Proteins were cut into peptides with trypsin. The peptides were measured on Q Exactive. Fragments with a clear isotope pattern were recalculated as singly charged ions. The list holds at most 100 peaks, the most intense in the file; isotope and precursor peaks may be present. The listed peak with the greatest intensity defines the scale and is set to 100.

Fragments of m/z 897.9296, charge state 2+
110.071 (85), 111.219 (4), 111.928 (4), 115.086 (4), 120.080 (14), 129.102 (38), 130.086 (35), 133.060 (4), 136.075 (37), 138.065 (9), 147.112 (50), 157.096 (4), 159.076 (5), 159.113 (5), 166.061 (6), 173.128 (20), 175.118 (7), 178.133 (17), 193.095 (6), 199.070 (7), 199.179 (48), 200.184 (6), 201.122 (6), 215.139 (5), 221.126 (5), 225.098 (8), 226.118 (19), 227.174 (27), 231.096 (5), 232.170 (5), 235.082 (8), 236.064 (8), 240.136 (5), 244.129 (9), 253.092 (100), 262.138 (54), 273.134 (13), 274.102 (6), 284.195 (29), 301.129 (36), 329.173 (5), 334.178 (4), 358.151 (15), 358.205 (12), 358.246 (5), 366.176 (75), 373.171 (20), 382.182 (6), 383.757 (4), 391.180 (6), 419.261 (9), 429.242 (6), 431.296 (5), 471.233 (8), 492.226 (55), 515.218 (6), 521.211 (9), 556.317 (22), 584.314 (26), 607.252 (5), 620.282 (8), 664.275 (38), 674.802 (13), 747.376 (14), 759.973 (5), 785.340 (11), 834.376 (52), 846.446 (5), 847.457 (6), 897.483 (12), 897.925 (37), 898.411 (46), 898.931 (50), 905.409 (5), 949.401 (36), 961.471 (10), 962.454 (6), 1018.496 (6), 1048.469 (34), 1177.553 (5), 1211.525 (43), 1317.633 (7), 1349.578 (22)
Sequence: LLGYHYVDGIGDTEDK - secure
Formula: C80H119N19O28
Precursor mass error: -1.4 ppm
Precursor neutral mass: 1793.845 Da
Cleavage: one end was not made by the enzyme
Residues the ladder does not order: none
Peak annotations:
immonium H	110.071
y4	492.226
y2	262.138
y8	834.376
y1	147.112
a2	199.179
y11	1211.525
y1-H2O	129.102
y6	664.275
immonium Y	136.075
precursor^2	897.925
internal YH	301.129
y9	949.401
y1-NH3	130.086
y10	1048.469
b3	284.195
b2	227.174
b5	584.314
a5	556.317
y3-H2O	373.171
internal GYH	358.151
b6	747.376
y12^2	674.802
internal YH-CO	273.134
b8	961.471
internal GYHY	521.211
y2-H2O	244.129
internal LGYH	471.233
internal HYVD	515.218
internal GDT	274.102
b4-H2O	429.242
b9	1018.496
y3	391.180
a2 iso1	200.184
b7	846.446
internal TE	231.096
y5	607.252